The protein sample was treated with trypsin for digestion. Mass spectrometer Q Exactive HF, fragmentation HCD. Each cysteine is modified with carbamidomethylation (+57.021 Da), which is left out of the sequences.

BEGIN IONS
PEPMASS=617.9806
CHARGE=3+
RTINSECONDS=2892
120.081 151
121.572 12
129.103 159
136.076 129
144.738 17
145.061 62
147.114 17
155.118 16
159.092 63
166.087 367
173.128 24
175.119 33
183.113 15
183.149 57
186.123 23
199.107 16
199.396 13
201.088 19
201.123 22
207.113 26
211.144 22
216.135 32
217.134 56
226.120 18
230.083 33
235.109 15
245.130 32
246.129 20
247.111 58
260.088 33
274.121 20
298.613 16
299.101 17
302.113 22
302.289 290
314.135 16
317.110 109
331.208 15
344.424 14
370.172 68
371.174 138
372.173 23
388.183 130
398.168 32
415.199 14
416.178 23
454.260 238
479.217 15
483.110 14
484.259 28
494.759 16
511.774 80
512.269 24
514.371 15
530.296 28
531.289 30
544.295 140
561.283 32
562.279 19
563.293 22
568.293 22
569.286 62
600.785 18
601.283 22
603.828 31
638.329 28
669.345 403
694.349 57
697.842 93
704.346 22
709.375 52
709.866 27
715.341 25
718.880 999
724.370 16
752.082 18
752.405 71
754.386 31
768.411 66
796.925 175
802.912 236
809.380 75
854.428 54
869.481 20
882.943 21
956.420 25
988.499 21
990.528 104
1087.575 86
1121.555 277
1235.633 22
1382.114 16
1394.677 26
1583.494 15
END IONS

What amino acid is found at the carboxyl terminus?
R, that is, arginine.

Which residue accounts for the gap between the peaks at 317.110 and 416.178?
The two peaks differ by 99.068; this matches valine (V), residue mass 99.068.

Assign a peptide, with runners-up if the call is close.
SGDGVVTVDDLRGVYSGR
Reliability: near certain

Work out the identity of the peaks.
imm Y = 136.08, b2 = 145.06, internal VT-CO = 173.13, y1 = 175.12, internal VT-H2O = 183.11, internal VT = 201.12, b3 = 260.09, b4-H2O = 299.10, b4 = 317.11, a5 = 388.18, b5-H2O = 398.17, b5 = 416.18, y8++ = 454.26, y9++ = 511.77, y5-H2O = 563.29, y10++ = 569.29, y6 = 638.33, y12++ = 669.35, y13++ = 718.88, y14++ = 768.41, y15++ = 796.93, y17++ = 882.94
Probably co-isolated: VM[Oxidation]PICLPSKDYAEVGR [z=3] - b2 = 247.11, y3 = 331.21, y5 = 531.29, y6 = 694.35, y7 = 809.38, y10 = 1121.56, y12 = 1394.68